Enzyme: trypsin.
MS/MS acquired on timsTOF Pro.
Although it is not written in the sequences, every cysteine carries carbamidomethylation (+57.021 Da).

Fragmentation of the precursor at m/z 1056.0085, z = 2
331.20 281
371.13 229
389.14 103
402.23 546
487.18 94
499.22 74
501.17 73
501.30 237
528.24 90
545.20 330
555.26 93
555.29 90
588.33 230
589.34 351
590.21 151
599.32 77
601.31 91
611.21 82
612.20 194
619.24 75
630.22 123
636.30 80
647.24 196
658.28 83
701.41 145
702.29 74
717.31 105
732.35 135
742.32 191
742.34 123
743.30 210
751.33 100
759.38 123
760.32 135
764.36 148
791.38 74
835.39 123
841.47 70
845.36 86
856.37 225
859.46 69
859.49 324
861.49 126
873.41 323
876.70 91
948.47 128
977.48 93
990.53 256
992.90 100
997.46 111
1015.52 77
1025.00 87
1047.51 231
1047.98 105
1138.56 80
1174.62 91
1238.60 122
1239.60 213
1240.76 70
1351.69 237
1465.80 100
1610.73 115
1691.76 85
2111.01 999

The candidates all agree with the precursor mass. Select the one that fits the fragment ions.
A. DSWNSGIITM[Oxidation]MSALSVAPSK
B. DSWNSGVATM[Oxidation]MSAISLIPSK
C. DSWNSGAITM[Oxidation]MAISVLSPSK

It is A, DSWNSGIITM[Oxidation]MSALSVAPSK.

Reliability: probable, 95%
Marked peaks: 331.20 is y3 | 371.13 is b3-H2O | 389.14 is b3 | 402.23 is y4 | 501.30 is y5 | 588.33 is y6 | 590.21 is b5 | 630.22 is b6-NH3 | 647.24 is b6 | 701.41 is y7 | 742.32 is b7-H2O | 743.30 is b7-NH3 | 760.32 is b7 | 841.47 is y9-H2O | 856.37 is b8-NH3 | 859.49 is y9 | 873.41 is b8 | 990.53 is y10 | 1047.51 is prec-NH3++ | 1238.60 is y12 | 1351.69 is y13 | 1610.73 is b15 | 1691.76 is b16-H2O | 2111.01 is prec